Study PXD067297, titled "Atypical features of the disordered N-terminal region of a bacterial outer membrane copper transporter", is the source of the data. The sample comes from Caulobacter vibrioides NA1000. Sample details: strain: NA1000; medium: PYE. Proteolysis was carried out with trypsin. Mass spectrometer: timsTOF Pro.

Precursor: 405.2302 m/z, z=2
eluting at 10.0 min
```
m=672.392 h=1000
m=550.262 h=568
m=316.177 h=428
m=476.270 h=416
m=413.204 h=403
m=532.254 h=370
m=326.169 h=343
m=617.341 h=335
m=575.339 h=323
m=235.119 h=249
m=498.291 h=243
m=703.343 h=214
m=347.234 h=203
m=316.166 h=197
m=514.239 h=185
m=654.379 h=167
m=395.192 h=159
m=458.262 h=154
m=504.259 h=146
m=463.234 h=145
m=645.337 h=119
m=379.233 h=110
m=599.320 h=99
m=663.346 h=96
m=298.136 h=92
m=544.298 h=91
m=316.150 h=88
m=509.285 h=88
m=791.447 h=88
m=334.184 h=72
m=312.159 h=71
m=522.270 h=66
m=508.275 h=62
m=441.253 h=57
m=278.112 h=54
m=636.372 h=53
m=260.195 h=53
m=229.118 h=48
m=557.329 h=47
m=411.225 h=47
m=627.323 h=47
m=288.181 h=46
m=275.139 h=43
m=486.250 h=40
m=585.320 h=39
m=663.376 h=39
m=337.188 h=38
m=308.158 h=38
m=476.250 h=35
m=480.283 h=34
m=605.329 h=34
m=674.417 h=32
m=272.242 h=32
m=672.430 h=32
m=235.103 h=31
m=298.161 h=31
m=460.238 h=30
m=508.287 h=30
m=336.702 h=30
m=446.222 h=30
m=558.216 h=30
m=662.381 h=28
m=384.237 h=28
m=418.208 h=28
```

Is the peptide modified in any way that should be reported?
No, nothing to report.

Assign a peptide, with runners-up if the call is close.
HPVESLK [99%]

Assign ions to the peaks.
229.118: int. VE | 235.119: b2 | 260.195: y2 | 308.158: int. PVE-H2O | 316.150: int. VES | 316.177: b3-H2O | 326.169: int. PVE | 334.184: b3 | 336.702: y6^2+ | 347.234: y3 | 413.204: int. PVES | 458.262: y4-H2O | 463.234: b4 | 476.270: y4 | 522.270: a5 | 532.254: b5-H2O | 550.262: b5 | 557.329: y5-H2O | 575.339: y5 | 645.337: b6-H2O | 654.379: y6-H2O | 663.346: b6 | 672.392: y6